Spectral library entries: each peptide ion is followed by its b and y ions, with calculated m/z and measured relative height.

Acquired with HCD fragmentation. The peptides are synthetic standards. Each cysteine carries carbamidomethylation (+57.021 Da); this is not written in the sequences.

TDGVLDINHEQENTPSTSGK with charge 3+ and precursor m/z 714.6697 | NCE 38
peak(147.113, 16.8) = y1
peak(204.134, 12.1) = y2
peak(217.082, 29.2) = b2
peak(274.103, 34.9) = b3
peak(291.166, 12.7) = y3
peak(373.172, 5.7) = b4
peak(392.214, 9.1) = y4
peak(479.246, 6.0) = y5
peak(576.299, 33.4) = y6
peak(657.800, 4.9) = y12++
peak(677.346, 5.1) = y7
peak(714.367, 100.0) = b7
peak(920.432, 3.9) = y9
peak(1048.491, 4.8) = y10

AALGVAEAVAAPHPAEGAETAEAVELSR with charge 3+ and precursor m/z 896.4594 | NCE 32
peak(143.081, 13.8) = b2
peak(175.119, 5.0) = y1
peak(256.166, 13.2) = b3
peak(262.151, 3.8) = y2
peak(313.187, 52.9) = b4
peak(375.235, 9.3) = y3
peak(412.255, 19.2) = b5
peak(483.293, 9.7) = b6
peak(504.278, 7.9) = y4
peak(603.346, 3.8) = y5
peak(612.335, 11.2) = b7
peak(674.383, 13.5) = y6
peak(683.372, 12.5) = b8
peak(765.376, 31.2) = y15++
peak(782.441, 5.9) = b9
peak(803.426, 9.1) = y7
peak(833.905, 23.2) = y16++
peak(853.478, 3.6) = b10
peak(874.463, 9.3) = y8
peak(882.432, 59.8) = y17++
peak(917.950, 32.1) = y18++
peak(924.515, 1.2) = b11
peak(953.469, 40.3) = y19++
peak(975.511, 13.6) = y9
peak(1003.003, 32.9) = y20++
peak(1038.521, 36.0) = y21++
peak(1103.043, 25.5) = y22++
peak(1104.553, 11.3) = y10
peak(1138.561, 81.8) = y23++
peak(1175.590, 3.5) = y11
peak(1188.095, 9.6) = y24++
peak(1216.606, 24.5) = y25++
peak(1232.612, 20.9) = y12
peak(1273.148, 3.2) = y26++
peak(1361.654, 12.1) = y13
peak(1432.691, 10.8) = y14
peak(1529.744, 100.0) = y15
peak(1666.803, 7.5) = y16
peak(1763.856, 25.3) = y17
peak(1834.893, 3.4) = y18
peak(1905.930, 2.0) = y19

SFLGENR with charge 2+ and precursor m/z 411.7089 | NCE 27
peak(175.119, 2.9) = y1
peak(235.108, 35.8) = b2
peak(289.162, 13.0) = y2
peak(294.659, 5.0) = y5++
peak(348.192, 1.6) = b3
peak(368.193, 1.0) = y6++
peak(405.213, 0.1) = b4
peak(418.204, 4.5) = y3
peak(475.226, 72.9) = y4
peak(588.310, 100.0) = y5
peak(735.378, 1.4) = y6

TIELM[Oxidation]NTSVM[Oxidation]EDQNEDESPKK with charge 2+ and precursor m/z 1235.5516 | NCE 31
peak(215.139, 80.0) = b2
peak(344.182, 93.2) = b3
peak(372.261, 100.0) = y3
peak(457.266, 55.8) = b4
peak(459.293, 56.1) = y4
peak(588.335, 55.0) = y5
peak(703.362, 53.4) = y6
peak(819.392, 20.9) = b7
peak(832.405, 28.7) = y7
peak(946.448, 44.1) = y8
peak(1063.964, 31.6) = y18++
peak(1074.506, 57.5) = y9
peak(1189.533, 35.3) = y10
peak(1318.576, 32.3) = y11
peak(1465.611, 57.0) = y12
peak(1651.712, 47.2) = y14

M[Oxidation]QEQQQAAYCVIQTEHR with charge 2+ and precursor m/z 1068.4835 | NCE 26
peak(175.119, 39.3) = y1
peak(276.101, 47.4) = b2
peak(312.178, 56.9) = y2
peak(405.144, 44.5) = b3
peak(441.220, 33.9) = y3
peak(533.202, 38.1) = b4
peak(542.268, 63.8) = y4
peak(661.261, 40.3) = b5
peak(670.327, 100.0) = y5
peak(783.411, 75.7) = y6
peak(789.320, 28.1) = b6
peak(802.386, 9.1) = y13++
peak(860.357, 34.4) = b7
peak(866.415, 16.8) = y14++
peak(882.479, 34.1) = y7
peak(930.937, 32.3) = y15++
peak(994.966, 6.5) = y16++
peak(1042.510, 88.7) = y8
peak(1094.457, 16.9) = b9
peak(1205.573, 96.6) = y9
peak(1254.488, 7.4) = b10
peak(1276.610, 92.1) = y10
peak(1347.647, 81.9) = y11
peak(1353.556, 9.6) = b11
peak(1466.640, 13.5) = b12
peak(1475.706, 56.3) = y12
peak(1594.699, 3.0) = b13
peak(1603.765, 33.9) = y13
peak(1731.823, 14.1) = y14
peak(1860.866, 5.0) = y15
peak(1961.848, 4.8) = b16

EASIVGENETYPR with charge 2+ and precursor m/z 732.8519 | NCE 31
peak(175.119, 1.1) = y1
peak(201.087, 6.9) = b2
peak(272.172, 15.2) = y2
peak(288.119, 14.7) = b3
peak(401.203, 8.1) = b4
peak(435.235, 5.8) = y3
peak(500.271, 3.2) = b5
peak(532.754, 3.6) = y9++
peak(536.283, 5.8) = y4
peak(589.296, 0.8) = y10++
peak(665.325, 3.5) = y5
peak(779.368, 15.4) = y6
peak(908.411, 10.2) = y7
peak(965.432, 100.0) = y8
peak(1064.501, 62.3) = y9
peak(1177.585, 6.5) = y10
peak(1264.617, 6.8) = y11

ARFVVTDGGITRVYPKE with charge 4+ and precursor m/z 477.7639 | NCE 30
peak(148.060, 16.5) = y1
peak(187.108, 0.7) = y3++
peak(228.146, 6.3) = b2
peak(237.645, 0.9) = b4++
peak(276.155, 8.1) = y2
peak(287.179, 1.0) = b5++
peak(337.703, 7.1) = b6++
peak(373.208, 35.1) = y3
peak(375.214, 17.0) = b3
peak(396.224, 1.1) = y6++
peak(445.902, 2.1) = y12+++
peak(446.748, 11.8) = y7++
peak(458.261, 1.2) = b13+++
peak(474.282, 100.0) = b4
peak(503.290, 4.8) = y8++
peak(531.801, 8.6) = y9++
peak(536.271, 4.6) = y4
peak(559.304, 1.4) = b11++
peak(560.311, 41.8) = y10++
peak(573.351, 52.2) = b5
peak(587.665, 1.3) = b16+++
peak(617.825, 31.9) = y11++
peak(637.354, 2.5) = b12++
peak(668.349, 28.2) = y12++
peak(674.398, 4.2) = b6
peak(717.883, 2.1) = y13++
peak(789.425, 2.1) = b7
peak(791.441, 1.4) = y6
peak(892.489, 5.3) = y7
peak(1062.594, 1.3) = y9
peak(1119.616, 2.3) = y10
peak(1234.643, 1.1) = y11